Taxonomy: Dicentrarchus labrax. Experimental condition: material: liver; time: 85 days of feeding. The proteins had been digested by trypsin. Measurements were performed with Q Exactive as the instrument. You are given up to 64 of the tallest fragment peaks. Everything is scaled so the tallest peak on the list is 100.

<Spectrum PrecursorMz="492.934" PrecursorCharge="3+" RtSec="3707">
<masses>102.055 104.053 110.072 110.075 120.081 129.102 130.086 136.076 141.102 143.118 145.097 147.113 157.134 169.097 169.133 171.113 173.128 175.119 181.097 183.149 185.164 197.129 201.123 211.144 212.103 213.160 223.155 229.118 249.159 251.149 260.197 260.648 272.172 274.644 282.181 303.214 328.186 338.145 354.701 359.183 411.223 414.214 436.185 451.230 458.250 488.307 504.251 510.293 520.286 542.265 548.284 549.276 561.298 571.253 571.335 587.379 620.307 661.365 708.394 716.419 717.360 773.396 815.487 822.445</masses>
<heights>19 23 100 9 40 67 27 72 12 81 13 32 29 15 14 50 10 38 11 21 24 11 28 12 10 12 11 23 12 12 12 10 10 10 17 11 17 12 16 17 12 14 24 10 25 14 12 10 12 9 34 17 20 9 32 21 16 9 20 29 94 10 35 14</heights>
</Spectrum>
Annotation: {"147.113": "y1", "436.185": "y3", "549.276": "y4", "620.307": "y5", "717.360": "y6", "359.183": "y6++", "197.129": "b2", "510.293": "b5", "129.102": "y1-H2O", "130.086": "y1-NH3", "169.133": "a2", "282.181": "int(PLA)", "338.145": "int(AEH)", "411.223": "int(PLAE)", "451.230": "int(LAEH)", "548.284": "int(PLAEH)", "571.253": "int(PAIC[Carbamidomethyl]E)", "661.365": "int(PLAEHL)", "102.055": "Imm-E", "110.072": "Imm-H"}
Likeliest peptide: VPLAEHLPAIC[Carbamidomethyl]EK
Confidence in the match: 99%
Modifications: carbamidomethylation on C11 | Molecular formula: C66H109N17O19S | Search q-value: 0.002 | From protein: Cordon-bleu WH2 repeat protein like 1 (cobll1b, A0A8C4HRX7) | Position in protein: 195-207 | Neutral mass: 1475.780 Da
Apparently also in the isolation window: AVVEVVEIK, charge 2, m/z 493.30; its peaks: b2 171.113, y2 260.197, y4 488.307, y5 587.379, y6 716.419, y7 815.487